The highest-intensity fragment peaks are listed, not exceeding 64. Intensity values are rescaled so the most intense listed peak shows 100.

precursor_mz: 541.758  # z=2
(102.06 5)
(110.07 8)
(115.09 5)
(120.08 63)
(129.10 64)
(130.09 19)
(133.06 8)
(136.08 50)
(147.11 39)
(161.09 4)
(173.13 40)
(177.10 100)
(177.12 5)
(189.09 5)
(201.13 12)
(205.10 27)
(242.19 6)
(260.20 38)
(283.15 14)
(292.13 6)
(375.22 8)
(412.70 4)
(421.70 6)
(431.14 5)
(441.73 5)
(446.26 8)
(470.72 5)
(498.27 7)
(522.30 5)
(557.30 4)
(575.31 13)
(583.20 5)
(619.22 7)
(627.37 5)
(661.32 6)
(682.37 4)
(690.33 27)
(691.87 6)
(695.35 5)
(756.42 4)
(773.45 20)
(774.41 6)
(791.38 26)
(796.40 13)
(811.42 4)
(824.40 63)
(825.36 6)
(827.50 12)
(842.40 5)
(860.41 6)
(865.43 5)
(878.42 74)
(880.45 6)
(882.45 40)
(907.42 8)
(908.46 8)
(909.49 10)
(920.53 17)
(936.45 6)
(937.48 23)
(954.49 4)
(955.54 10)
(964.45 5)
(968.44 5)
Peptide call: GFSTDEADLK
Confidence: almost certain
Modified residues: none; Elemental formula: C46H71N11O19; Explained intensity: 52%; Bond coverage: 8 of 9; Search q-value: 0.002; Observed mass: 1081.501 Da; Specificity: one end was not made by the enzyme
Ion assignments: 102.06 E immonium; 120.08 F immonium; 129.10 y1-H2O; 130.09 y1-NH3; 147.11 y1; 161.09 internal-ST-CO; 177.10 a2; 189.09 internal-ST; 205.10 b2; 242.19 y2-H2O; 260.20 y2; 292.13 b3; 375.22 y3; 431.14 internal-DEAD; 446.26 y4; 575.31 y5; 690.33 y6; 791.38 y7; 860.41 y8-H2O; 878.42 y8

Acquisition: The sample comes from Desulfofundulus sp. TPOSR. Conditions of this sample: strain: TPOSR (DSM 110707); genome: GCF_011393055.1; material: cells; time: mid-exponential phase. Protein digestion was performed with trypsin. The fragmentation method was HCD, and the measurements were made on Orbitrap Exploris 480.